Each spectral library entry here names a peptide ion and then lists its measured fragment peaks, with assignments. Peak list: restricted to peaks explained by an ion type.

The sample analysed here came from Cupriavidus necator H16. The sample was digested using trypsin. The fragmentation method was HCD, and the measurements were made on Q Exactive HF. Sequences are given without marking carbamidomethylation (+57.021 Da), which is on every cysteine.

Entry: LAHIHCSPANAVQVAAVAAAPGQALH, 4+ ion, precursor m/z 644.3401
228.135 68 internal-VQ
242.150 86 internal-VAA
269.160 66 y2
283.140 174 internal-PAN
299.171 64 internal-AVQ
311.669 279 y6++
340.199 61 y3
347.188 51 y7++
354.177 222 internal-PANA
424.549 61 b12+++
468.262 69 y4
500.258 131 b14+++
500.591 162 b14+++ M+1
523.937 207 b15+++
547.616 97 b16+++
551.267 166 b10++
586.785 526 b11++
604.320 59 b18+++
622.331 999 y6
636.319 299 b12++
693.370 206 y7
700.349 776 b13++
749.883 447 b14++
764.406 243 y8
776.891 50 b15-NH3++
777.389 53 b15-NH3++ M+1
785.401 522 b15++
820.920 541 b16++
835.443 235 y9
870.453 83 b17++
934.513 56 y10
1005.543 48 y11
1271.634 111 b12
How sure: 99%

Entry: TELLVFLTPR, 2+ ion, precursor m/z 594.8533
84.045 85 imm E-H2O
86.097 999 imm L/I
102.055 81 imm E
120.081 420 imm F
175.119 134 y1
199.181 68 internal-LL-CO
203.103 200 a2
227.175 89 internal-LL
231.098 563 b2
243.134 42 internal-EL
255.145 50 y2-NH3
272.174 73 y2
344.182 342 b3
358.213 61 y6-NH3++
373.220 72 y3
457.267 56 b4
486.303 94 y4
633.372 401 y5
732.442 384 y6
845.525 234 y7
958.608 185 y8
How sure: 99%